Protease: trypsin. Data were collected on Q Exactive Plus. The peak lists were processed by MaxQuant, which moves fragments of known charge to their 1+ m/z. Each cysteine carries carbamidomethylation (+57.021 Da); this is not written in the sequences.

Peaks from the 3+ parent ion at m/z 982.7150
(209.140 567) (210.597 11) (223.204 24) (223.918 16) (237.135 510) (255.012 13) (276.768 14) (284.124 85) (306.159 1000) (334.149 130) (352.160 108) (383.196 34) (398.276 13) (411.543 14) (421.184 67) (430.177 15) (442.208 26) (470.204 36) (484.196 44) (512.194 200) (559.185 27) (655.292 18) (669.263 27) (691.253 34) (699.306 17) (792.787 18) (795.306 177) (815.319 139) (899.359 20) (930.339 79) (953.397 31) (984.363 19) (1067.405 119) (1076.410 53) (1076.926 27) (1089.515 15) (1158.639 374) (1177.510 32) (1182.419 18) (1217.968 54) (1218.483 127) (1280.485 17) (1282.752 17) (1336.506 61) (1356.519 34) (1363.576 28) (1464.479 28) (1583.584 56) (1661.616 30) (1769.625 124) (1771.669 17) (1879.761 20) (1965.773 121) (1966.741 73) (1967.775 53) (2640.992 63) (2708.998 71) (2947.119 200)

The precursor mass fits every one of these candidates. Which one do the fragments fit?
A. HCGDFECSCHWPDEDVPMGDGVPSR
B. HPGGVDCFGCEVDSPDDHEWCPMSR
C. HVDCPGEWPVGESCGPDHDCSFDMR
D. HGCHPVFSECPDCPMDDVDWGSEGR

The answer is C. b and y ions matched to peaks: 0 for A, 1 for B, 21 for C and 2 for D.

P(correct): 99%
Fragment assignments:
306.159  y2
421.184  y3
655.292  y5
815.319  y6
930.339  y7
1067.405  y8
1182.419  y9
1336.506  y11
1583.584  y13
1769.625  y15
1965.773  y17
1076.410  y18++
1217.968  y21++
237.135  b2
352.160  b3
512.194  b4
795.306  b7
1177.510  b10
1363.576  b12
1879.761  b17
2640.992  b23
334.149  b3-H2O
209.140  a2
484.196  a4
284.124  PGE internal
383.196  PVGE internal
470.204  PGEW internal